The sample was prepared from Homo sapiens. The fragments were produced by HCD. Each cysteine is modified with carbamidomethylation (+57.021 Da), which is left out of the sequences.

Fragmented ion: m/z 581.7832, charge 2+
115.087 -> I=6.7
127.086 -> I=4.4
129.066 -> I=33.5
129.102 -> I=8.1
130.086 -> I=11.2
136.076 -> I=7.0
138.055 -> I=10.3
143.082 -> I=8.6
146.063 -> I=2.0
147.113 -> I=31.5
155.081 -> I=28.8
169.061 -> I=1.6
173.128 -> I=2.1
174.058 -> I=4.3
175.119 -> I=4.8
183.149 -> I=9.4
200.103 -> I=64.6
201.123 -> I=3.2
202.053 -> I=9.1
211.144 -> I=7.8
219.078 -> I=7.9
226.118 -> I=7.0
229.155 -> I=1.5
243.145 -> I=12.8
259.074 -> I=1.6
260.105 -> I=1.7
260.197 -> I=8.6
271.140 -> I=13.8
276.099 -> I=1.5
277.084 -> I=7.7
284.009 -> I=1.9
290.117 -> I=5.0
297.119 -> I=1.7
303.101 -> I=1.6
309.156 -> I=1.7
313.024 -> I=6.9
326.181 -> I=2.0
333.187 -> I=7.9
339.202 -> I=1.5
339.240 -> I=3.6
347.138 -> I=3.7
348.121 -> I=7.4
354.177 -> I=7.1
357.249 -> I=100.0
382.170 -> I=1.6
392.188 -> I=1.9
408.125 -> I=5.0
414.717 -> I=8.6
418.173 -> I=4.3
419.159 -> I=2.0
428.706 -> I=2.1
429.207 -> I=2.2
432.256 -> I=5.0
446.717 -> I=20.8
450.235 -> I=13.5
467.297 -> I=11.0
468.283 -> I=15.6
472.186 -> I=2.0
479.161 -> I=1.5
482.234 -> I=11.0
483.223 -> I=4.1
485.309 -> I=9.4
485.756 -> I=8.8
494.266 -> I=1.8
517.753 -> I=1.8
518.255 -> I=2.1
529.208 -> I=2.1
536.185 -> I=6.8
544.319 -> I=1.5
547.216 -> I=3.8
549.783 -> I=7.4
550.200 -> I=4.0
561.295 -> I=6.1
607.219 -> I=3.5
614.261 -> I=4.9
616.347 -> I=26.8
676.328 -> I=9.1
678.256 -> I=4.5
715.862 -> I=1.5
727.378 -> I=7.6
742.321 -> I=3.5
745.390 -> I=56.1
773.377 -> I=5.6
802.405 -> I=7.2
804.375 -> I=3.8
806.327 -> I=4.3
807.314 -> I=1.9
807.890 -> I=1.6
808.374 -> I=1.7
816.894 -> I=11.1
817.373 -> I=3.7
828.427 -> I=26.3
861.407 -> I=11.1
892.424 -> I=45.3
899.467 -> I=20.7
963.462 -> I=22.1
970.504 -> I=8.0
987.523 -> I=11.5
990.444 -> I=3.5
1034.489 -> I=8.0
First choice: GAAAM(+15.99)EMQPLK
Certainty: 0.99
Precursor mass error: -0.3 ppm; Bond coverage: 9 of 10; Source protein: Plasma membrane calcium-transporting ATPase 2 (ATP2B2, Q01814); Residues: 353-363; Measured neutral mass: 1161.552 Da; Residues the ladder does not order: G1-A2
Annotation:
- 115.087: int(AA-CO)
- 129.066: b2
- 129.102: y1-H2O
- 130.086: y1-NH3
- 143.082: int(AA)
- 147.113: y1
- 183.149: int(PL-CO)
- 200.103: b3
- 211.144: int(PL)
- 219.078: int(AM(+15.99))
- 226.118: int(QP)
- 243.145: a4
- 259.074: int(M(+15.99)E-H2O)
- 260.105: int(MQ)
- 260.197: y2
- 271.140: b4
- 277.084: int(M(+15.99)E)
- 290.117: int(AAM(+15.99))
- 339.202: int(QPL)
- 339.240: y3-H2O
- 348.121: int(AM(+15.99)E)
- 354.177: b5-CH4SO
- 357.249: y3
- 408.125: int(M(+15.99)EM)
- 414.717: y7-CH4SO 2+
- 418.173: b5
- 419.159: int(AAM(+15.99)E)
- 446.717: y7 2+
- 450.235: y8-CH4SO 2+
- 467.297: y4-H2O
- 468.283: y4-NH3
- 479.161: int(AM(+15.99)EM)
- 482.234: y8 2+
- 483.223: b6-CH4SO
- 485.309: y4
- 485.756: y9-CH4SO 2+
- 517.753: y9 2+
- 518.255: y9 2+ M+1
- 529.208: b6-H2O
- 536.185: int(M(+15.99)EMQ)
- 547.216: b6
- 549.783: parent-CH4SO 2+
- 614.261: b7-CH4SO
- 616.347: y5
- 678.256: b7
- 727.378: y6-H2O
- 742.321: b8-CH4SO
- 745.390: y6
- 828.427: y7-CH4SO
- 892.424: y7
- 899.467: y8-CH4SO
- 963.462: y8
- 970.504: y9-CH4SO